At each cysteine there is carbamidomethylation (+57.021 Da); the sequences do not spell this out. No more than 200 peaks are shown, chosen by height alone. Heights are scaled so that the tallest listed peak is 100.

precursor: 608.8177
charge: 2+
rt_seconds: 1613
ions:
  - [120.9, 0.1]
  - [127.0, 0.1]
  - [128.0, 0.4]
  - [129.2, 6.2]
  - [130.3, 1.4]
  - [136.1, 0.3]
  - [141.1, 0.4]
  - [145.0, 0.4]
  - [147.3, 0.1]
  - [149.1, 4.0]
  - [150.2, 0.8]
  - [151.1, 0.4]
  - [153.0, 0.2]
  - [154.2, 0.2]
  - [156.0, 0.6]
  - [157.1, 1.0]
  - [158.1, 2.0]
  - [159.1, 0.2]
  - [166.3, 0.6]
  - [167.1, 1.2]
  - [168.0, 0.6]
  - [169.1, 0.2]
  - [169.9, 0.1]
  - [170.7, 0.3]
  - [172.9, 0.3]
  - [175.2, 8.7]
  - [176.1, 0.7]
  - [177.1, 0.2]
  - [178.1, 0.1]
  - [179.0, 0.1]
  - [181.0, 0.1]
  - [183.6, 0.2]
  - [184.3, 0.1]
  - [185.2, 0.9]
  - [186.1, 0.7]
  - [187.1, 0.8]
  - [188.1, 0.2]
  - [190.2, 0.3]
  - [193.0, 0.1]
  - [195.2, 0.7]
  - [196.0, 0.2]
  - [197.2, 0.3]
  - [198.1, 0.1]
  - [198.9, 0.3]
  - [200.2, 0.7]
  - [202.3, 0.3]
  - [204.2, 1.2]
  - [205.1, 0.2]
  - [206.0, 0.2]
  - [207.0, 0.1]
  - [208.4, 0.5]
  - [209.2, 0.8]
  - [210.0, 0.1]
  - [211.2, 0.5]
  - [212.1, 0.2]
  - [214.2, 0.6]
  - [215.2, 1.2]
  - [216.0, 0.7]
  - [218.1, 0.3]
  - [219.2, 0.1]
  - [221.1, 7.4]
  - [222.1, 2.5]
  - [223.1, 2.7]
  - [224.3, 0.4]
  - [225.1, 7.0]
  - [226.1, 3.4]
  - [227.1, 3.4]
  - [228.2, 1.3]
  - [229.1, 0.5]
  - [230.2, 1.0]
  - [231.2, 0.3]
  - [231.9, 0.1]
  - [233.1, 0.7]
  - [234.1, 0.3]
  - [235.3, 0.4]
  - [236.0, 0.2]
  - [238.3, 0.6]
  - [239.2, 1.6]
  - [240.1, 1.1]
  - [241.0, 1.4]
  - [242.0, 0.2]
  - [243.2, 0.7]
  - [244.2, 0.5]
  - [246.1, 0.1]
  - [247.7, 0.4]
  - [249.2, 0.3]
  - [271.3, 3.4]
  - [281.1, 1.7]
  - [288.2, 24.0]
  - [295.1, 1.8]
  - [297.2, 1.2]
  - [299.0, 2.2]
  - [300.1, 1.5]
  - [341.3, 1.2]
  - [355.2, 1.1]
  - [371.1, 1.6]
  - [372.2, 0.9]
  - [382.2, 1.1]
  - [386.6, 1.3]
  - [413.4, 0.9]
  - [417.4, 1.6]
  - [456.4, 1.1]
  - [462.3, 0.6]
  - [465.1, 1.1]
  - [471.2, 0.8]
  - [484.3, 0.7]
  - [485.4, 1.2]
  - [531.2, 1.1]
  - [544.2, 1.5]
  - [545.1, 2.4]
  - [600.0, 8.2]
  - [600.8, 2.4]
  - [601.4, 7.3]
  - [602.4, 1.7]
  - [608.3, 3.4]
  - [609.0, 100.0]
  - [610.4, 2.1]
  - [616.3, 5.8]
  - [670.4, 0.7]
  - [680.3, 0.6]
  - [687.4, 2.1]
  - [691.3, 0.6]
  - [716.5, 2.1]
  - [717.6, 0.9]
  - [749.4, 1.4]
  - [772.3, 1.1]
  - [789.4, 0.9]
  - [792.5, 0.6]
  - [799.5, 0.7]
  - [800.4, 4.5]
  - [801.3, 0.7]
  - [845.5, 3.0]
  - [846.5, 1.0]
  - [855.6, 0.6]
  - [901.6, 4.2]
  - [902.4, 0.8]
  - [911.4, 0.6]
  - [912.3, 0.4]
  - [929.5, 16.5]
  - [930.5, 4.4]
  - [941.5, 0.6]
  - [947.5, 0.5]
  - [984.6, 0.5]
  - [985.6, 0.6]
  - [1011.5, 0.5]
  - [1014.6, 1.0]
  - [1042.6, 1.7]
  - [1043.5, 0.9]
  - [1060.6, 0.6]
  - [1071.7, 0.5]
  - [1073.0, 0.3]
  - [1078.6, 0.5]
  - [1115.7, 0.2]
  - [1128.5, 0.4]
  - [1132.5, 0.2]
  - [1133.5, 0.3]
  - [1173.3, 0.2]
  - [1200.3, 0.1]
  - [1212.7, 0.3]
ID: AGSREDALEIR, 99%
Molecular formula: C49H85N17O19 | Precursor mass error: +0.1 ppm | Intensity explained: 34% | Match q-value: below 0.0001 | Observed mass: 1215.621 Da | Order not fixed by the main ion series: A1-G2, S3-R4
Matched peaks: 175.2: y1 +R | 288.2: y2 +I | 417.4: y3 +E | 601.4: y5 +AL | 716.5: y6 +D | 845.5: y7 +E | 545.1: y9^2+ +SR | 129.2: b2 +AG | 616.3: b6 | 687.4: b7 +A | 800.4: b8 +L | 929.5: b9 +E | 1042.6: b10 +I | 158.1: y1-NH3 | 271.3: y2-NH3 | 355.2: b4-NH3 | 484.3: b5-NH3 | 670.4: b7-NH3 | 911.4: b9-H2O | 600.0: prec-H2O^2+ | 602.4: y5 iso1 | 717.6: y6 iso1 | 801.3: b8 iso1 | 846.5: y7 iso1 | 912.3: b9-H2O iso1 | 930.5: b9 iso1 | 1043.5: b10 iso1

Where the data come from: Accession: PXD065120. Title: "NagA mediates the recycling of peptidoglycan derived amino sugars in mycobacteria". The sample was taken from Mycolicibacterium smegmatis. Sample conditions: material: whole cells; medium: Middlebrook 7H9; time: mid-exponential phase (OD600 0.8); genotype: wild type. The enzyme used for digestion was trypsin. The instrument used was Orbitrap Fusion. Fragments were measured at unit resolution, so match them within 0.5 m/z.